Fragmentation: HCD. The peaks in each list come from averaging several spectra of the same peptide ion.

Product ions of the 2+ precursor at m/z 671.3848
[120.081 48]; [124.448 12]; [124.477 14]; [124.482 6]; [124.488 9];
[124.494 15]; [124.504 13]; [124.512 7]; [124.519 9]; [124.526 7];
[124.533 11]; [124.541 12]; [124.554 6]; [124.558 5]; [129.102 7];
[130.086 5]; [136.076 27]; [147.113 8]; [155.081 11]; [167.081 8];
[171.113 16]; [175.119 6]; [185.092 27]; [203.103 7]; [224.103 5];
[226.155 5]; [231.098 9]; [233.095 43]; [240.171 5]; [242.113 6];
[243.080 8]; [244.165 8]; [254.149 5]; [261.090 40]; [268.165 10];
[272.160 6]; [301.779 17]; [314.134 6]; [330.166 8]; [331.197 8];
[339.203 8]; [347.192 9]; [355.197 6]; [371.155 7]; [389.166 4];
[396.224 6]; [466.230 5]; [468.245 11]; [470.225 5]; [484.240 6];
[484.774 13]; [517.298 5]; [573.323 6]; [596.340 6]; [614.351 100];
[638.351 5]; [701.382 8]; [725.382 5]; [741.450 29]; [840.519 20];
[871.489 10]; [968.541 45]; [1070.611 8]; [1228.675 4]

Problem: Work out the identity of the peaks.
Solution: {"y1 +K": 147.113, "y3 +AE": 347.192, "y5 +GL": 517.298, "y6 +P": 614.351, "y7 +I(me)": 741.450, "y8 +V": 840.519, "y10 +TE": 1070.611, "y12 +GT": 1228.675, "b2 +IG": 171.113, "b3 +T": 272.160, "y1-H2O": 129.102, "y1-NH3": 130.086, "y3-NH3": 330.166, "y6-H2O": 596.340, "b3-H2O": 254.149, "b4-H2O": 355.197, "b5-H2O": 484.240, "a3": 244.165, "int PGL": 268.165, "int PGLA": 339.203, "int GTTE": 389.166, "int PGLAE": 468.245}

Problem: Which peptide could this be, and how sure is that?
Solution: IGTTEVI(me)PGLAEK, probability 0.99